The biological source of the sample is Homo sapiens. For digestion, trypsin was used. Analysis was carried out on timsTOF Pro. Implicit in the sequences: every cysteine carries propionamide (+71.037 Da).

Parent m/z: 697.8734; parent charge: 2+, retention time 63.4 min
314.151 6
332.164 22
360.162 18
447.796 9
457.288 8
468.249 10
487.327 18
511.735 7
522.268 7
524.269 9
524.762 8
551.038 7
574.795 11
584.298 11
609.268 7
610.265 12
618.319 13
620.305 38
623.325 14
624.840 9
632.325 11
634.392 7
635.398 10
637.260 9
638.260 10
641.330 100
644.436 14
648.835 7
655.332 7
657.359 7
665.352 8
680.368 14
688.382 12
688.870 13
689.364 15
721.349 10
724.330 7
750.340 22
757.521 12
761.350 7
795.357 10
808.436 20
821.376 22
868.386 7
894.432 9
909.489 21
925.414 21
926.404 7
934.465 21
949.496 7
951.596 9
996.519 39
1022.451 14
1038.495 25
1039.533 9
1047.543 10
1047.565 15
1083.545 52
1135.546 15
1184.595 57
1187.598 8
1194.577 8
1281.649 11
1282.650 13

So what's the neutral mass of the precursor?
It is 1393.732 Da, since (m/z − 1.00728) × 2 gives that value.

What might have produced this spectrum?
{"LPTSSTCFNLLK": "99%"}

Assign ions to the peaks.
y11²⁺	641.330
y10	1184.595
y9	1083.545
y8	996.519
y7	909.489
y6	808.436
y4	487.327
prec-NH3²⁺	689.364
b10	1135.546
b9	1022.451
y11+i	1282.650
prec-H2O²⁺	688.870
y11	1281.649
y11-H2O²⁺	632.325
b5-H2O	468.249
y5	634.392
b7	761.350